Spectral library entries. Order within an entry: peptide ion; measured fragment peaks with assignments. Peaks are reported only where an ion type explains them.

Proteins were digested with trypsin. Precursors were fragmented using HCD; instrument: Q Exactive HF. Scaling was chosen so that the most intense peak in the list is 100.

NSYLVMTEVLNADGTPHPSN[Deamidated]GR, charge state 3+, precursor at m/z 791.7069
175.118 22 y1
185.163 23 internal LV-CO
202.082 26 b2
213.160 20 internal LV
228.134 19 internal LN
232.139 25 y2
337.149 16 a3
362.136 16 internal MTE
365.143 100 b3
478.226 41 b4
531.250 66 y5
555.248 23 y11²⁺
718.353 14 y14²⁺
765.374 90 y7
782.877 18 y15²⁺
833.391 26 y16²⁺
889.917 19 y17-H2O²⁺
890.400 23 y17-NH3²⁺
898.909 55 y17²⁺
923.432 42 y9
948.445 57 y18²⁺
1038.450 28 y10
1109.503 39 y11
1223.548 35 y12
Reliability: 95%